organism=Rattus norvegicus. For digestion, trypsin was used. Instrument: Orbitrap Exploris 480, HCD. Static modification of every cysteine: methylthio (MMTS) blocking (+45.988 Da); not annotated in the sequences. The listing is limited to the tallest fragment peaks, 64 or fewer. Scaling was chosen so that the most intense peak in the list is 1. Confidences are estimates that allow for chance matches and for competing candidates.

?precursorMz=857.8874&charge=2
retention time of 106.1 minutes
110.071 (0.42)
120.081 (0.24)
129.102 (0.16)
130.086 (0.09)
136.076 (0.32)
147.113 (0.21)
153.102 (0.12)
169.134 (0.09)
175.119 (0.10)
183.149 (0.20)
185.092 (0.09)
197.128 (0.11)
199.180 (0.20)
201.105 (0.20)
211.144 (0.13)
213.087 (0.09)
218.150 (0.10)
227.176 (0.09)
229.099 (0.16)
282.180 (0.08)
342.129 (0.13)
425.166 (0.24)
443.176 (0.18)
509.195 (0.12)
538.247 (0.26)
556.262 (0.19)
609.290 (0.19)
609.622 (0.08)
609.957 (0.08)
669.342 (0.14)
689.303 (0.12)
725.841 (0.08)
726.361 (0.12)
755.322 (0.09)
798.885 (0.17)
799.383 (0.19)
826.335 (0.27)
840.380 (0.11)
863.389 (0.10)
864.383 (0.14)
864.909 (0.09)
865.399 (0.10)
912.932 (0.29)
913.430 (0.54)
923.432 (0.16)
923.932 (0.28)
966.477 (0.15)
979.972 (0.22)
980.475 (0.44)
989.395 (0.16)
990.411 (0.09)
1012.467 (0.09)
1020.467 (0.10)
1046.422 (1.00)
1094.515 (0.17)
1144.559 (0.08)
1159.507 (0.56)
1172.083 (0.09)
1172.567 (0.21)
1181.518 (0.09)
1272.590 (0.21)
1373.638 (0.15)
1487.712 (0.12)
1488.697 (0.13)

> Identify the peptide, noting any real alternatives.
DPETLLGYSMVGCQR
How sure: 99%
Not ruled out: none

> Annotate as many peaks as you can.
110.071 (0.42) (n/a)
120.081 (0.24) (n/a)
129.102 (0.16) (n/a)
130.086 (0.09) (n/a)
136.076 (0.32) (immonium Y)
147.113 (0.21) (n/a)
153.102 (0.12) (n/a)
169.134 (0.09) (n/a)
175.119 (0.10) (y1)
183.149 (0.20) (n/a)
185.092 (0.09) (a2)
197.128 (0.11) (n/a)
199.180 (0.20) (n/a)
201.105 (0.20) (n/a)
211.144 (0.13) (n/a)
213.087 (0.09) (b2)
218.150 (0.10) (n/a)
227.176 (0.09) (n/a)
229.099 (0.16) (n/a)
282.180 (0.08) (n/a)
342.129 (0.13) (b3)
425.166 (0.24) (b4-18)
443.176 (0.18) (b4)
509.195 (0.12) (y4)
538.247 (0.26) (b5-18)
556.262 (0.19) (b5)
609.290 (0.19) (n/a)
609.622 (0.08) (n/a)
609.957 (0.08) (n/a)
669.342 (0.14) (b6)
689.303 (0.12) (n/a)
725.841 (0.08) (n/a)
726.361 (0.12) (b7)
755.322 (0.09) (n/a)
798.885 (0.17) (n/a)
799.383 (0.19) (n/a)
826.335 (0.27) (y7)
840.380 (0.11) (n/a)
863.389 (0.10) (n/a)
864.383 (0.14) (n/a)
864.909 (0.09) (n/a)
865.399 (0.10) (n/a)
912.932 (0.29) (n/a)
913.430 (0.54) (n/a)
923.432 (0.16) (n/a)
923.932 (0.28) (n/a)
966.477 (0.15) (n/a)
979.972 (0.22) (n/a)
980.475 (0.44) (n/a)
989.395 (0.16) (y8)
990.411 (0.09) (n/a)
1012.467 (0.09) (n/a)
1020.467 (0.10) (n/a)
1046.422 (1.00) (y9)
1094.515 (0.17) (n/a)
1144.559 (0.08) (n/a)
1159.507 (0.56) (y10)
1172.083 (0.09) (n/a)
1172.567 (0.21) (n/a)
1181.518 (0.09) (n/a)
1272.590 (0.21) (y11)
1373.638 (0.15) (y12)
1487.712 (0.12) (n/a)
1488.697 (0.13) (n/a)

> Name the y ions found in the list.
y1, y4, y7, y8, y9, y10, y11 and y12.

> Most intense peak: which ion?
m/z 1046.422 is y9: the last 9 residues (GYSMVGCQR), charge 1+.